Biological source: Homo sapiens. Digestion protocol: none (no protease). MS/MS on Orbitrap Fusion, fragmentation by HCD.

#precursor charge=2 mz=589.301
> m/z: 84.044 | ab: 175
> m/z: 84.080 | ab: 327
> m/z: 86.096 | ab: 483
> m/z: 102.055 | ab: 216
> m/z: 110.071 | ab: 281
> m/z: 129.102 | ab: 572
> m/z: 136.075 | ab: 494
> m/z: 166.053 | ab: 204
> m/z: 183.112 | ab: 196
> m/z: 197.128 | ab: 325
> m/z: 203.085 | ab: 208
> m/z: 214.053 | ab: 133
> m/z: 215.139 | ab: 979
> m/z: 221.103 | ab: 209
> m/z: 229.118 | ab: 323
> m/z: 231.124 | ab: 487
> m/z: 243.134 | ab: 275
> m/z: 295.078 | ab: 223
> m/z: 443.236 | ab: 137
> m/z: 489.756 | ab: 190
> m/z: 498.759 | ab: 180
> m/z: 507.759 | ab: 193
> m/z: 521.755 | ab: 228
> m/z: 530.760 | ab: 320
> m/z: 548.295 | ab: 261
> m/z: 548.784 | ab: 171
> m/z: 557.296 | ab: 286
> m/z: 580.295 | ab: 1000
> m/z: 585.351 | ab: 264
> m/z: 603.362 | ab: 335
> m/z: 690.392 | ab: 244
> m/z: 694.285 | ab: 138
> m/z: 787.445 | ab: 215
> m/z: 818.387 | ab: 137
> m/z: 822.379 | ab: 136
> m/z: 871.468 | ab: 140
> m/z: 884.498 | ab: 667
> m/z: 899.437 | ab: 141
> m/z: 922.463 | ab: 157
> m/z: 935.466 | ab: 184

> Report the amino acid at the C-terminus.
That is valine (V).

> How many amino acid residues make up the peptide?
9 residues in total.

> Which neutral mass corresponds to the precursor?
Result 1176.587 Da; calc: (m/z − 1.00728) × 2.

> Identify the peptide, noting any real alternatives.
ELLKHM[+15.9949]YEV (prob. 0.99)

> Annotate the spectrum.
694.285,y5
822.379,y6 +K
935.466,y7 +L
243.134,b2 +EL
530.760,b8++
229.118,y2-H2O
871.468,y7-CH4SO
603.362,b5-H2O
521.755,b8-H2O++
102.055,a1
215.139,a2
557.296,prec-CH4SO++
580.295,prec-H2O++
84.044,immonium E-H2O
84.080,immonium K-NH3
86.096,immonium L/I
110.071,immonium H
136.075,immonium Y

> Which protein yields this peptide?
Protein ELYS (AHCTF1, Q8WYP5), residues 907 to 915.

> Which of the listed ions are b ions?
b2 and b8.

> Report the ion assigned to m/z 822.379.
m/z 822.379 corresponds to y6, i.e. the last 6 residues (KHMYEV), charge 1+.

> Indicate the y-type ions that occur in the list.
y5, y6 and y7.